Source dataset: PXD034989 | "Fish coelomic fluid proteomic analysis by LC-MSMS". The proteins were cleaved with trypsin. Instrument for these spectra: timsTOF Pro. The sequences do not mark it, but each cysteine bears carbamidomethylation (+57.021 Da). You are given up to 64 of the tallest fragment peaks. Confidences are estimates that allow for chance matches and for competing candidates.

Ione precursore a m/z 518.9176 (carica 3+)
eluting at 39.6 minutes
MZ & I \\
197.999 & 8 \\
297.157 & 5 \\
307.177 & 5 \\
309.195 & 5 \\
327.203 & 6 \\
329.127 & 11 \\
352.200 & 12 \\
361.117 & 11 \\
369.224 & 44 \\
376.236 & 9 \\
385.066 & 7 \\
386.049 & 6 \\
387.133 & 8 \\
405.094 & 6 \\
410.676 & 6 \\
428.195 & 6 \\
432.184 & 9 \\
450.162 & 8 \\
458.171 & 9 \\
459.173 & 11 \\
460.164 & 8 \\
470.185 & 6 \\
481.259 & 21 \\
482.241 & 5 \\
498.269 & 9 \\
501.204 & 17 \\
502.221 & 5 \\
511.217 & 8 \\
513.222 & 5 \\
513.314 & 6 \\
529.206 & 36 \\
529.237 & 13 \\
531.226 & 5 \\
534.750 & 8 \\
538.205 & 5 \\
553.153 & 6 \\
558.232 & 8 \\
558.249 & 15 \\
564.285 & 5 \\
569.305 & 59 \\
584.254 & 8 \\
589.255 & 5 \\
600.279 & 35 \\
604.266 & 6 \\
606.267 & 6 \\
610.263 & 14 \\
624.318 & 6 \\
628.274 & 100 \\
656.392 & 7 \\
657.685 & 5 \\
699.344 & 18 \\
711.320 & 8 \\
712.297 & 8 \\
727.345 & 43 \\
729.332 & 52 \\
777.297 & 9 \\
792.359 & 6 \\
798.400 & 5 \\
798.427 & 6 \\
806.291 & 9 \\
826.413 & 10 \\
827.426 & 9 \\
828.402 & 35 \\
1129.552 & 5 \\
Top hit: VPACEAVVCAEPPR (prob. 0.99)
Modified residues: only the fixed ones
Molecular formula: C65H107N19O21S2
Precursor error: -1.3 ppm
Bond coverage: 7 of 13
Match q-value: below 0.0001
Stretches of unproven order: V1-C4, E5-A6, P12-R14
Peak identities: 329.13 is int(PAC); 352.20 is y3-NH3; 361.12 is int(ACE); 369.22 is y3; 428.20 is b4; 458.17 is int(PACE); 498.27 is y4; 529.21 is int(PACEA); 564.29 is y10(2+); 569.31 is y5; 600.28 is a6; 610.26 is b6-H2O; 628.27 is b6; 711.32 is y6-H2O; 727.35 is b7; 729.33 is y6; 826.41 is b8; 828.40 is y7